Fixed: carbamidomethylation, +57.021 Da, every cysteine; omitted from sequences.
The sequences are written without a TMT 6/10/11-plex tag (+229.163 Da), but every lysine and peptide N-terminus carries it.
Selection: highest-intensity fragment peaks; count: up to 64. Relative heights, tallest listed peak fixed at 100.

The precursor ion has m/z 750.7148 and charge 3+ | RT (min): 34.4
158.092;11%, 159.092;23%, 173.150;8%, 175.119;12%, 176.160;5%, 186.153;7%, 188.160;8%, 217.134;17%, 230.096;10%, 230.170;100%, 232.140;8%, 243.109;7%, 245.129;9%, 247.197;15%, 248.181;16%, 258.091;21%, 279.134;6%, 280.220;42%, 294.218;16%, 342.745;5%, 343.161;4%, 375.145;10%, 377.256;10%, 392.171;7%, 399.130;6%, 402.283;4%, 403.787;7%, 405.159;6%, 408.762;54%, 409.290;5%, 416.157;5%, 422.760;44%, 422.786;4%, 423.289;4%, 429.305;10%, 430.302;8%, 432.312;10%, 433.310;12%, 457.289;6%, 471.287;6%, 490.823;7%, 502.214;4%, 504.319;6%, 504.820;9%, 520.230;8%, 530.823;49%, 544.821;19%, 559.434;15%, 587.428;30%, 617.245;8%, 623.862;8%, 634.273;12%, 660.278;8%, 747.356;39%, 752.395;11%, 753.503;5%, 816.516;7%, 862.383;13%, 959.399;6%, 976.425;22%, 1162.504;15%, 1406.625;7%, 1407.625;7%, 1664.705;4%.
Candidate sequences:
* KPCPFWNDINQCGR	99%
Chemical formula: C93[13C]8H154N26[15N]2O26S2
Precursor mass error: -0.6 ppm
Matched intensity: 55%
Bond coverage: 13 of 13
Protein: ERO1-like protein alpha (Ero1a, Q8R4A1)
Position in protein: 83-96
Matched peaks:
158.092;11% [y1-NH3], 159.092;23% [W immonium], 173.150;8% [?], 175.119;12% [y1], 176.160;5% [?], 186.153;7% [?], 188.160;8% [?], 217.134;17% [?], 230.096;10% [?], 230.170;100% [cleaved tag], 232.140;8% [y2], 243.109;7% [?], 245.129;9% [?], 247.197;15% [?], 248.181;16% [?], 258.091;21% [?], 279.134;6% [?], 280.220;42% [?], 294.218;16% [b1^2+], 342.745;5% [b2^2+], 343.161;4% [internal NDI], 375.145;10% [y3-NH3], 377.256;10% [?], 392.171;7% [y3], 399.130;6% [?], 402.283;4% [?], 403.787;7% [?], 405.159;6% [internal CPF], 408.762;54% [?], 409.290;5% [?], 416.157;5% [internal WND], 422.760;44% [b3^2+], 422.786;4% [?], 423.289;4% [?], 429.305;10% [?], 430.302;8% [?], 432.312;10% [?], 433.310;12% [?], 457.289;6% [?], 471.287;6% [b4^2+], 490.823;7% [?], 502.214;4% [internal PCPF], 504.319;6% [?], 504.820;9% [?], 520.230;8% [y4], 530.823;49% [?], 544.821;19% [b5^2+], 559.434;15% [a1], 587.428;30% [b1], 617.245;8% [y5-NH3], 623.862;8% [?], 634.273;12% [y5], 660.278;8% [internal PFWND], 747.356;39% [y6], 752.395;11% [b8^2+], 753.503;5% [?], 816.516;7% [a3], 862.383;13% [y7], 959.399;6% [y8-NH3], 976.425;22% [y8], 1162.504;15% [y9], 1406.625;7% [y11], 1407.625;7% [y11 iso1], 1664.705;4% [?].

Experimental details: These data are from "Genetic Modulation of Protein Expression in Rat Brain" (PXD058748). Biological source: Rattus norvegicus. Sample conditions: material: whole brain. Peptides were generated by digestion with trypsin. The fragmentation method was HCD, and the measurements were made on Orbitrap Fusion.